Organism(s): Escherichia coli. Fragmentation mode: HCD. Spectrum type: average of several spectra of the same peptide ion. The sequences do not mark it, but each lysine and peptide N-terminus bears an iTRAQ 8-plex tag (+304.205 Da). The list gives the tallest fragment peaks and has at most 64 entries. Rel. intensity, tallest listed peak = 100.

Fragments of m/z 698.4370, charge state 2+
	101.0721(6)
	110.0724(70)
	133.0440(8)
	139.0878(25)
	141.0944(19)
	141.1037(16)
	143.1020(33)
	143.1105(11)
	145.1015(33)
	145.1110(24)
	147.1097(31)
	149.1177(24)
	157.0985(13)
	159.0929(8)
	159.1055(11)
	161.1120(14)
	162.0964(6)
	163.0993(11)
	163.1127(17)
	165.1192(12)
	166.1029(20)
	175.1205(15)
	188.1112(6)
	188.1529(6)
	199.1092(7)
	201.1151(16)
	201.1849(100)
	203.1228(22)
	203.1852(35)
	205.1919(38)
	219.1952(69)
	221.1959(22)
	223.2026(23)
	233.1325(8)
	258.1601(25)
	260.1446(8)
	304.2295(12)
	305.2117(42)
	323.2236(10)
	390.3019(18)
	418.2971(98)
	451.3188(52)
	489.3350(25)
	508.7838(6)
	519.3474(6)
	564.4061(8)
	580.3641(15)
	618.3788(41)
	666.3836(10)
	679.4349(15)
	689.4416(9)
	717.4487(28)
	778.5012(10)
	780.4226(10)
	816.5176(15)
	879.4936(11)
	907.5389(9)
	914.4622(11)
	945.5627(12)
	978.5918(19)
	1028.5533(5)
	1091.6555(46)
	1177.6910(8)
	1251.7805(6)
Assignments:
m/z 451.32: y1 +K
m/z 580.36: y2 +E
m/z 679.43: y3 +V
m/z 778.50: y4 +V
m/z 907.54: y5 +E
m/z 978.59: y6 +A
m/z 418.30: b1 +L
m/z 489.34: b2 +A
m/z 618.38: b3 +E
m/z 717.45: b4 +V
m/z 816.52: b5 +V
m/z 945.56: b6 +E
m/z 390.30: a1
m/z 689.44: parent-H2O(2+)
m/z 305.21: intact tag
Likeliest peptide: LAEVVEK
Match confidence: 0.99
Calculated monoisotopic mass: 1394.8594 Da; Bond coverage: 6 of 6; From protein: 3-deoxy-manno-octulosonate cytidylyltransferase (kdsB, P04951); Stretches of unproven order: none